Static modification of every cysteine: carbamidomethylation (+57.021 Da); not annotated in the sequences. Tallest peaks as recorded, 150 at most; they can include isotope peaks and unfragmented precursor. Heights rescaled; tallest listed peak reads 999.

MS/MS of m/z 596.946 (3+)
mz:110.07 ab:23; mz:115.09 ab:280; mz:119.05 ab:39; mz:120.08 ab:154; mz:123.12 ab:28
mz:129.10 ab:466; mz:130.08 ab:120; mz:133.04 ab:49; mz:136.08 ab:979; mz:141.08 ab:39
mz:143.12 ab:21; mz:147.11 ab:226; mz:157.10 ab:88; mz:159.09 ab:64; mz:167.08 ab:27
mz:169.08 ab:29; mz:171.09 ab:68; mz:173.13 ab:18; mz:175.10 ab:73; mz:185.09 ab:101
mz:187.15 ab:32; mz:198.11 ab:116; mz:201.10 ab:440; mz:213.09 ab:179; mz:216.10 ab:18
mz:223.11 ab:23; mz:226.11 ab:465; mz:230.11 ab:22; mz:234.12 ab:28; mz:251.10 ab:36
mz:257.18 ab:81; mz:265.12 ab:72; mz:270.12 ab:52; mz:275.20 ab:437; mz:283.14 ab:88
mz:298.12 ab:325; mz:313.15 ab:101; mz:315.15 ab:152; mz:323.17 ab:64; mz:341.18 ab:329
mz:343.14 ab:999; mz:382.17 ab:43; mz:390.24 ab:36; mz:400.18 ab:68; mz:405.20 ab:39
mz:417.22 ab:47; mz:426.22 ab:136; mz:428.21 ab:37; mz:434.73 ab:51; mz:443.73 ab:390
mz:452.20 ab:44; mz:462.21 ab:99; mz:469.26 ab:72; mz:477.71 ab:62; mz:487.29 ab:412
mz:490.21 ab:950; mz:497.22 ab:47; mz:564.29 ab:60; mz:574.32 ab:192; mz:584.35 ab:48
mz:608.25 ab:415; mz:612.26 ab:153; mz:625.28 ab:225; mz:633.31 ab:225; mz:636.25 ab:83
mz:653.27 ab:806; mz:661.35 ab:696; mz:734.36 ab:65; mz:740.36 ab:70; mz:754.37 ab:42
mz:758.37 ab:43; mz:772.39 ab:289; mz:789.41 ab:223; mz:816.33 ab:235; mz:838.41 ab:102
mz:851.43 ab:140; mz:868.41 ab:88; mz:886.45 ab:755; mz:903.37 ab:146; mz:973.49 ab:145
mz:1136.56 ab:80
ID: (ac)-WNFYYSPQSSPDKK
Assignment confidence: 90%
Modifications: acetylation on the N-terminus; Cleavages seen: 12 of 13; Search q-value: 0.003; Protein match: Apolipoprotein B-100 (APOB, P04114); Location: 4022-4035; Neutral mass: 1787.816 Da; Order taken from the database: W1-N2
What each peak is: 136.08 = immonium Y; 147.11 = y1+; 157.10 = internal SP-CO; 159.09 = immonium W; 167.08 = internal SP-H2O; 185.09 = internal SP; 201.10 = a1+; 213.09 = internal PD; 216.10 = internal QS; 223.11 = internal YS-CO; 251.10 = internal YS; 275.20 = y2+; 313.15 = internal SPQ; 315.15 = a2+; 341.18 = internal PDK; 343.14 = b2+; 390.24 = y3+; 400.18 = internal SPQS; 428.21 = internal SPDK; 434.73 = y8-H2O++; 443.73 = y8++; 462.21 = a3+; 487.29 = y4+; 490.21 = b3+; 574.32 = y5+; 612.26 = internal PQSSPD; 625.28 = a4+; 636.25 = b4-NH3+; 653.27 = b4+; 661.35 = y6+; 772.39 = y7-NH3+; 789.41 = y7+; 816.33 = b5+; 886.45 = y8+; 903.37 = b6+; 973.49 = y9+; 1136.56 = y10+

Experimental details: Taxon: Homo sapiens. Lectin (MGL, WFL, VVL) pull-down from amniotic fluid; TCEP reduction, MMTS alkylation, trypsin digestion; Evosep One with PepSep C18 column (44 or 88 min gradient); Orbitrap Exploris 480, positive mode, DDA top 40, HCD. Protease used: trypsin. The experiment used Orbitrap Exploris 480 as its mass spectrometer.